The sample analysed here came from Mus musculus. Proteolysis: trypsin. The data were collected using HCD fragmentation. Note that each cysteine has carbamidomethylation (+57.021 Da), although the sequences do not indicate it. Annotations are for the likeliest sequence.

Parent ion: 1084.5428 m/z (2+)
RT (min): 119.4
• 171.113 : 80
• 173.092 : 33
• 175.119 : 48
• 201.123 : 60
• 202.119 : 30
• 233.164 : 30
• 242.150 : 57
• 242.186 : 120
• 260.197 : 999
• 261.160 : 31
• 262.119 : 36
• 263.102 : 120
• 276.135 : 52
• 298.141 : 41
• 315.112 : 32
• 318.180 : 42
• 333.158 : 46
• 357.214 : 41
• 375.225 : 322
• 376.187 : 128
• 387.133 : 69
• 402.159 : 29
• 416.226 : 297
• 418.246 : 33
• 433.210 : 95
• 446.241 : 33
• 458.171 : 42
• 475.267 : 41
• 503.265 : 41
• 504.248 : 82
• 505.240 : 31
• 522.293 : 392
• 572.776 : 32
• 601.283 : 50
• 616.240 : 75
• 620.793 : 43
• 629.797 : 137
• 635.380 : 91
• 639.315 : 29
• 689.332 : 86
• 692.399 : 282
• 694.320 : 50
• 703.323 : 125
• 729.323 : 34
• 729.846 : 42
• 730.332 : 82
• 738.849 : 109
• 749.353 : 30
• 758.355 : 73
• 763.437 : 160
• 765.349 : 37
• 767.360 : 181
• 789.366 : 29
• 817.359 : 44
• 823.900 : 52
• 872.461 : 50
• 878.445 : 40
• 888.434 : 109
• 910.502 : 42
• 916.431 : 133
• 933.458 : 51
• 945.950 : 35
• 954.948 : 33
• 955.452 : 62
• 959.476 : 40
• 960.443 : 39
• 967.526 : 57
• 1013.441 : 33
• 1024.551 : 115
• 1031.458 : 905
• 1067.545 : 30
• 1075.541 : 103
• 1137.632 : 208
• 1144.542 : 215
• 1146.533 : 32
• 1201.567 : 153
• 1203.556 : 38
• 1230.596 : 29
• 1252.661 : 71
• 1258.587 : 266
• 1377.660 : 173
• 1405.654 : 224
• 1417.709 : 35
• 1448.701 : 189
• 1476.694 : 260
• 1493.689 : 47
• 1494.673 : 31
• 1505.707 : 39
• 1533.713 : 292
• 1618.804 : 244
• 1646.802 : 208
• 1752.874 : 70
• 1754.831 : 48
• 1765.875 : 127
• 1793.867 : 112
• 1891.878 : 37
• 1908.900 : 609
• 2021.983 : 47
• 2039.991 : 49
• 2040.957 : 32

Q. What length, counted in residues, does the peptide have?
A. A total of 21 residues.

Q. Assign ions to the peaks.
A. 171.113 [LG internal]; 173.092 [b_2+]; 233.164 [LF-CO internal]; 242.150 [AGL internal]; 242.186 [y_2-H2O+]; 260.197 [y_2+]; 261.160 [LF internal]; 262.119 [GGF internal]; 263.102 [FD internal]; 276.135 [GFA internal]; 315.112 [PGC internal]; 318.180 [GLF internal]; 333.158 [GGFA internal]; 357.214 [y_3-H2O+]; 375.225 [y_3+]; 376.187 [LFD internal]; 416.226 [b_4+]; 433.210 [GLFD internal]; 522.293 [y_4+]; 572.776 [b_11++]; 601.283 [b_12++]; 616.240 [PGCSVD internal]; 620.793 [b_13-H2O++]; 629.797 [b_13++]; 635.380 [y_5+]; 692.399 [y_6+]; 694.320 [b_14-H2O++]; 729.846 [b_15-H2O++]; 730.332 [b_7+]; 738.849 [b_15++]; 758.355 [b_16-H2O++]; 763.437 [y_7+]; 767.360 [b_16++]; 789.366 [a_8+]; 817.359 [b_8+]; 823.900 [b_17++]; 888.434 [b_18-H2O++]; 910.502 [y_8+]; 916.431 [b_9+]; 945.950 [b_19-H2O++]; 954.948 [b_19++]; 955.452 [b_19++ M+1]; 967.526 [y_9+]; 1013.441 [b_10-H2O+]; 1024.551 [y_10+]; 1031.458 [b_10+]; 1075.541 [p-H2O++]; 1137.632 [y_11+]; 1144.542 [b_11+]; 1201.567 [b_12+]; 1230.596 [a_13+]; 1252.661 [y_12+]; 1258.587 [b_13+]; 1377.660 [a_14+]; 1405.654 [b_14+]; 1448.701 [a_15+]; 1476.694 [b_15+]; 1533.713 [b_16+]; 1618.804 [a_17+]; 1646.802 [b_17+]; 1752.874 [y_17+]; 1765.875 [a_18+]; 1793.867 [b_18+]; 1891.878 [b_19-NH3+]; 1908.900 [b_19+]; 2021.983 [b_20+]

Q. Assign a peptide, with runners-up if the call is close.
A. ATSRPGCSVDLGGFAGLFDLK
Est. probability: 99%

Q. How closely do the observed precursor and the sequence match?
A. With a calculated m/z of 1084.5439, the error comes to -1.0 ppm.

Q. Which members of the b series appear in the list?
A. b2, b4, b7, b8, b9, b10, b11, b12, b13, b14, b15, b16, b17, b18, b19 and b20.